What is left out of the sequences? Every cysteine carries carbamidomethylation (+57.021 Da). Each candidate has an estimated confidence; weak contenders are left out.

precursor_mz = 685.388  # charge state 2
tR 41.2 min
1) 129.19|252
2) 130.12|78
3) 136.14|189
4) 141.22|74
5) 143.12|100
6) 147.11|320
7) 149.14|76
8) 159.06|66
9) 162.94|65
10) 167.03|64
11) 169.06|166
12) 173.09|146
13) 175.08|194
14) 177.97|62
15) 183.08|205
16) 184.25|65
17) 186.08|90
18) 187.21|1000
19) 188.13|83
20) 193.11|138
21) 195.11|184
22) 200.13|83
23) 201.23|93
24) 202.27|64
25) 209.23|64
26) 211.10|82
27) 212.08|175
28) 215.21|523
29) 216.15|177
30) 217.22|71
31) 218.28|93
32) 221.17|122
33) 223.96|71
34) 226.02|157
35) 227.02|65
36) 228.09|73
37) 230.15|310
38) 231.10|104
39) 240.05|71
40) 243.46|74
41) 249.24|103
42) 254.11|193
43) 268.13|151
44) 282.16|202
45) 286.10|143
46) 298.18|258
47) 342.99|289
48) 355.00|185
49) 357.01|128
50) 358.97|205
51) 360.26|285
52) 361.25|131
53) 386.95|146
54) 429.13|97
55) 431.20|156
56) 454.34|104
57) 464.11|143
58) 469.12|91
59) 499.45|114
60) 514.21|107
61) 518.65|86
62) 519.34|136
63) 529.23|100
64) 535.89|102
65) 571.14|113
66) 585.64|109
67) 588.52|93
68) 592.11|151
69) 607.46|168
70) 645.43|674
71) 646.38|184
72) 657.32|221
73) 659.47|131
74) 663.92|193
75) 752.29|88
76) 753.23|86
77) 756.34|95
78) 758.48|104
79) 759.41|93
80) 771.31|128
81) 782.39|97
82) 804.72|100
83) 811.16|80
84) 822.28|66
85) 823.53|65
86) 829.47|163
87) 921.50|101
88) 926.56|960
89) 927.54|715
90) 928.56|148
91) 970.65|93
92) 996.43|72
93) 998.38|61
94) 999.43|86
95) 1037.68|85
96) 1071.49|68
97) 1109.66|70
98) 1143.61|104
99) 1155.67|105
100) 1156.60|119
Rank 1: TLTQPALPSTAAAK (0.99)
Molecular formula: C60H104N16O20; Calculated mass: 1368.7613 Da; Bonds covered: 8 of 13; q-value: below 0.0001; From protein: 3-carboxy-cis,cis-muconate cycloisomerase (MSMEI_2541, I7G8W1); Protein's organism: Mycolicibacterium smegmatis; Neutral mass: 1368.761 Da; Stretches of unproven order: T1-L2, T3-Q4, P8-T10
Assigned peaks: y1 (147.11); y2 (218.28); y4 (360.26); y7 (645.43); y8 (758.48); y9 (829.47); y10 (926.56); y12 (1155.67); b2 (215.21); y2-H2O (200.13); b3-H2O (298.18); a2 (187.21); y7 13C (646.38); y10 13C (927.54)

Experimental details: The sample derives from Mycolicibacterium smegmatis. Conditions of this sample: material: whole cells; medium: Middlebrook 7H9; time: mid-exponential phase (OD600 0.8); genotype: nagA deletion mutant. Proteins were subjected to digestion with trypsin. The instrument in this experiment was Orbitrap Fusion. Expect fragment mass errors of up to 0.5 m/z.